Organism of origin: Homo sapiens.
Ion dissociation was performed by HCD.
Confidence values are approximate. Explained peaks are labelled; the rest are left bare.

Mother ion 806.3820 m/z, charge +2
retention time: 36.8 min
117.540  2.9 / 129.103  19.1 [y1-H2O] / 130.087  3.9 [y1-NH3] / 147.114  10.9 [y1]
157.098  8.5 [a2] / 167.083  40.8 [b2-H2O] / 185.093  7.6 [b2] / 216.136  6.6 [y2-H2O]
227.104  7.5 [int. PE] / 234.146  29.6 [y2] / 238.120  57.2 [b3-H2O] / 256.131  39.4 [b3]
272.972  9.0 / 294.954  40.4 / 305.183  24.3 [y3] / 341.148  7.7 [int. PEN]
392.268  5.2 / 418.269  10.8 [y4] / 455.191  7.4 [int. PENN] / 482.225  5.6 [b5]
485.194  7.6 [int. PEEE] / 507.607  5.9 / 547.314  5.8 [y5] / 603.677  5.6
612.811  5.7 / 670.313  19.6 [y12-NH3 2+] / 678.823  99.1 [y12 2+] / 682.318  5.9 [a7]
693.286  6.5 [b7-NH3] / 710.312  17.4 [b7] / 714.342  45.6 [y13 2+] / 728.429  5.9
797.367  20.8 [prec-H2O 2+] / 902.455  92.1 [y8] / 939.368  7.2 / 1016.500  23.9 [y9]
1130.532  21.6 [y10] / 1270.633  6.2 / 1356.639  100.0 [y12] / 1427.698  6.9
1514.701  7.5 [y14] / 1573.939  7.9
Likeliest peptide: PSAPENNPEEELASK
Reliability: secure
Runners-up: none found
Mods: none | Precursor error: +4.4 ppm | Intensity explained: 87% | Precursor neutral mass: 1610.749 Da